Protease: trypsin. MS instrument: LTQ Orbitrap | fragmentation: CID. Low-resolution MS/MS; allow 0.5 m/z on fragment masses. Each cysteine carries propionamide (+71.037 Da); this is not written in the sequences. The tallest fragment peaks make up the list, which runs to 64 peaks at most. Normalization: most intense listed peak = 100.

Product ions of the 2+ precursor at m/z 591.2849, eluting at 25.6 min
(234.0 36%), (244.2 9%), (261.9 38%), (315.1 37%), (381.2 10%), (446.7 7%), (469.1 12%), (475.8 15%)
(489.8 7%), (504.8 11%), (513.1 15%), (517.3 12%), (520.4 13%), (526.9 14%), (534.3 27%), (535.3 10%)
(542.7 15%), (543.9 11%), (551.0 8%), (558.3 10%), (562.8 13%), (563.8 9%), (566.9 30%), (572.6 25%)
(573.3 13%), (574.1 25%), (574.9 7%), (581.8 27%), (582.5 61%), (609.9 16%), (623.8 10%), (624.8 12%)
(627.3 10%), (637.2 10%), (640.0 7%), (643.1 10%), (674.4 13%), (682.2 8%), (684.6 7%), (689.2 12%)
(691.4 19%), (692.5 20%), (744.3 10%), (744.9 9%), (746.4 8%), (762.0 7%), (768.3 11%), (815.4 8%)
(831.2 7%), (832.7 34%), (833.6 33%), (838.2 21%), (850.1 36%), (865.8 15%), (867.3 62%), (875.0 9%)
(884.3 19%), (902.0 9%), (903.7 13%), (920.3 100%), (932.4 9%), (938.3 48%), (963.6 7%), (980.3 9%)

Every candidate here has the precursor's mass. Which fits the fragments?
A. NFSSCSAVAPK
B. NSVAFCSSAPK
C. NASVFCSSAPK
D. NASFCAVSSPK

A (NFSSCSAVAPK).

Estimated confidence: almost certain
Ion assignments: 234.0 a2, 261.9 b2, 315.1 y3, 534.3 y10^2, 582.5 parent-H2O^2, 746.4 y7, 768.3 b7, 867.3 b8, 920.3 y9, 938.3 b9